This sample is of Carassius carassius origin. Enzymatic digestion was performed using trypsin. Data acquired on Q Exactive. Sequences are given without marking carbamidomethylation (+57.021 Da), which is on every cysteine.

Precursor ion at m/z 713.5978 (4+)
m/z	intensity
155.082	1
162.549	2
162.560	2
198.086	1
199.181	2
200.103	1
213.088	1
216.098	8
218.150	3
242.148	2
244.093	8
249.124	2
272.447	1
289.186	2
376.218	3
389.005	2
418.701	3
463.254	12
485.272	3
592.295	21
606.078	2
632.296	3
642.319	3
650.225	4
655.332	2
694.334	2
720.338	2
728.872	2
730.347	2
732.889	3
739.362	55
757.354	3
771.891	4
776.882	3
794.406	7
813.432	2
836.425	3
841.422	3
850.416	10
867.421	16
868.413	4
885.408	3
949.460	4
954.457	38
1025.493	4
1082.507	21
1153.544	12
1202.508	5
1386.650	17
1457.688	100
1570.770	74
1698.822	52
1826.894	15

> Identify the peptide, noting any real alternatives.
DQKLSELDDRADALQAGASQFESSAAK 99%

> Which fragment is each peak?
  200.103 internal QA
  216.098 a2
  218.150 y2
  242.148 internal LQ
  244.093 b2
  289.186 y3
  376.218 y4
  463.254 y5
  485.272 b4
  592.295 y6
  632.296 y13-H2O++
  720.338 b13-H2O++
  739.362 y7
  776.882 b14-H2O++
  867.421 y8
  949.460 b18++
  954.457 y9
  1025.493 y10
  1082.507 y11
  1153.544 y12
  1386.650 b12
  1457.688 b13
  1570.770 b14
  1698.822 b15
  1826.894 b17

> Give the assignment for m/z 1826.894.
The peak at m/z 1826.894 is assigned to b17, which represents the first 17 residues (DQKLSELDDRADALQAG), charge 1+.

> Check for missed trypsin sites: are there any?
The number of missed sites is 2: after K3 and R10.

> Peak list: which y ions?
y2, y3, y4, y5, y6, y7, y8, y9, y10, y11 and y12.

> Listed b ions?
b2, b4, b12, b13, b14, b15, b17 and b18.